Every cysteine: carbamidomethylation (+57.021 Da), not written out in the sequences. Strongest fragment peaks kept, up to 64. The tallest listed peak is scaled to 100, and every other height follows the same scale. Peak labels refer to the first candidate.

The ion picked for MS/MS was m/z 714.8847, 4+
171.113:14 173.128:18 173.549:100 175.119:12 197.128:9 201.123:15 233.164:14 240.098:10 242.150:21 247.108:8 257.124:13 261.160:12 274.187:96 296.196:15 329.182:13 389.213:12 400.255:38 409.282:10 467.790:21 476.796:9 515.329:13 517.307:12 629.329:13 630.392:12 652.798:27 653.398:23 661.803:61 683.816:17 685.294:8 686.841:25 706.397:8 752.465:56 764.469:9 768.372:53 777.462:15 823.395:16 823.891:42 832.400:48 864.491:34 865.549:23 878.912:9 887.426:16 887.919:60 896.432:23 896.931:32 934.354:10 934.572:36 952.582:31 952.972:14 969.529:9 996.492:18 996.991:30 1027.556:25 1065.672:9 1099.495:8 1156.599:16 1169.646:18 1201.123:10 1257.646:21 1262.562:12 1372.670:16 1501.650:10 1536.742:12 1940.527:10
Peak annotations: y2+ 274.187, y14-NH3++ 887.919, b8+ 752.465, y12++ 768.372, y13++ 832.400, y13-NH3++ 823.891, internal-LASK 400.255, b10-H2O+ 934.572, y7+ 864.491, y14++ isotope 896.931, b10+ 952.582, y16++ isotope 996.991, y11++ 686.841, y8+ 1027.556, b9+ 865.549, b7+ 653.398, y14++ 896.432, b10-H2O++ 467.790, y10+ 1257.646, b3+ 242.150, y16++ 996.492, internal-LS-CO 173.128, y13-H2O++ 823.395, y14-H2O++ 887.426, y11+ 1372.670, y9+ 1156.599, internal-PVV 296.196, y6+ 777.462, internal-LS 201.123, internal-FL-CO 233.164, b2+ 171.113, y15++ 952.972, internal-QQ 257.124, b4+ 329.182, y10++ 629.329, y4+ 517.307, y3+ 389.213, y5+ 630.392, y1+ 175.119, internal-FL 261.160, internal-PVVL 409.282, b11+ 1065.672, internal-PV 197.128, b10++ 476.796
Top hit: GLASKPVVLSLQQYDTEYSFLKDVR (confidence 99%)
PTMs: none
Calculated monoisotopic mass: 2855.5069 Da
Mass error: +1.0 ppm
Explained intensity: 74%
Protein match: E3 ubiquitin-protein ligase RNF213 (Rnf213, E9Q555)
Organism: Mus musculus
Order not fixed by the main ion series: G1-L2, K5-V7

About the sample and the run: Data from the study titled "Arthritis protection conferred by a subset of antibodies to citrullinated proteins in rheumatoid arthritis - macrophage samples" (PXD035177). Sample source (organism): Mus musculus. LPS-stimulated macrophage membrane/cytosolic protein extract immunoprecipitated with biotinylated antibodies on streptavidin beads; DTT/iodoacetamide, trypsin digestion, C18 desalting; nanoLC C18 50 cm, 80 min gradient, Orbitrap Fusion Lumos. Conditions of this sample: material: macrophage protein extract; treatment: LPS stimulation overnight; dose: 500 ng/ml LPS; extract: immunoprecipitation with biotinylated monoclonal antibody. Proteins were cut into peptides with trypsin. Mass spectrometer Orbitrap Fusion Lumos, fragmentation HCD.